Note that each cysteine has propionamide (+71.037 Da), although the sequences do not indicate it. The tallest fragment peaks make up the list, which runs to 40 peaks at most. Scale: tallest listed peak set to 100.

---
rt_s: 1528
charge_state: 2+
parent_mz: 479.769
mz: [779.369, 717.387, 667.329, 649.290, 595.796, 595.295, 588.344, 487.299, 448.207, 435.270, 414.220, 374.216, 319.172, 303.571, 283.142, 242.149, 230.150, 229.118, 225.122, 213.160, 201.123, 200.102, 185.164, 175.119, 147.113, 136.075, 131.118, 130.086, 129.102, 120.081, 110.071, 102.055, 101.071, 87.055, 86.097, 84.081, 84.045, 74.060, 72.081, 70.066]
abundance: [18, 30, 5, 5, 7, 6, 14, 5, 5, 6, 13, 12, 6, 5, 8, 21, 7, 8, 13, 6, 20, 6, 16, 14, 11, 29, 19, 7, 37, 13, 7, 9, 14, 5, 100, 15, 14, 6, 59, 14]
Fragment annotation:
- imm(T), 74.060
- imm(E-H2O), 84.045
- imm(L/I), 86.097
- imm(Q), 101.071
- imm(E), 102.055
- y1, 175.119
- b2-NH3, 225.122
- b2, 242.149
- y3, 374.216
- y7-H2O++, 414.220
- y4, 487.299
- y5, 588.344
- y6, 717.387
Sequence: LQETIAQR (prob. 99%)
Chemical formula: C40H71N13O14 | Theoretical neutral mass: 957.5243 Da | Protein match: CST complex subunit STN1 (STN1, Q08DB2) | Taxon: Bos taurus | Neutral mass: 957.523 Da | Residues the ladder does not order: L1-Q2, A6-Q7

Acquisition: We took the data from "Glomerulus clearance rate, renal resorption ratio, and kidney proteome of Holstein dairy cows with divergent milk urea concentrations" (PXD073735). The sample was taken from Bos taurus. Kidney cortex and medulla powder was lysed, separated by SDS-PAGE, and each lane cut into 10 slices for in-gel trypsin digestion. Peptides were run on EASY-nLC 1200 C18 nanoLC with a Q Exactive HF Orbitrap; slice data merged per animal. Sample conditions: strain: German Holstein; material: kidney cortex and medulla; medium: total mixed ration, 15% crude protein. Peptides were produced with trypsin as the protease. Measurements were performed with Q Exactive HF as the instrument.